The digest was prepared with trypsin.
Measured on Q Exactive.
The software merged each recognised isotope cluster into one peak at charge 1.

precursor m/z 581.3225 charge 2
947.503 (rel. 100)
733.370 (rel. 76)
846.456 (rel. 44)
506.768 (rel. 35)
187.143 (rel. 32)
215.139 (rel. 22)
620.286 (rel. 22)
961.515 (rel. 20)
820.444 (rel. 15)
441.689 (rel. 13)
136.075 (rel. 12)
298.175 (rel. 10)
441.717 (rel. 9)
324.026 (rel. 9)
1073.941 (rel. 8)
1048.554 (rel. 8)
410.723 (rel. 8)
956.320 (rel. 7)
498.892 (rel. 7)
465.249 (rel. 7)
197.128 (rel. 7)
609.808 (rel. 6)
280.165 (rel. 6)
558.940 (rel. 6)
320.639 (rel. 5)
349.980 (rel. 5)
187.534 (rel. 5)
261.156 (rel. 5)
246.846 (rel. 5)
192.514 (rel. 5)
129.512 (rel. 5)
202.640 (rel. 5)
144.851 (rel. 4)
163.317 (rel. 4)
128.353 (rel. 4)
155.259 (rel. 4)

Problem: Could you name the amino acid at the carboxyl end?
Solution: Lysine, K.

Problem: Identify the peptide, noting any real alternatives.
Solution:
* LTTLLEETNK | 99%

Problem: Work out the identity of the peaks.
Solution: 187.143 is a2 | 197.128 is b2-H2O | 215.139 is b2 | 261.156 is y2 | 298.175 is b3-H2O | 465.249 is y8-H2O++ | 620.286 is y5 | 733.370 is y6 | 846.456 is y7 | 947.503 is y8 | 1048.554 is y9

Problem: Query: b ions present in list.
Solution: b2.

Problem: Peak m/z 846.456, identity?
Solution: m/z 846.456 represents y7, namely the last 7 residues (LLEETNK), charge 1+.

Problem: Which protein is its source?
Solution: Probable ATP-dependent DNA helicase CHR12 (CHR12, F4J9M5), residues 299 to 308 (other genes whose proteins hold it: 4).

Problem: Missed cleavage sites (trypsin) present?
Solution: None were missed.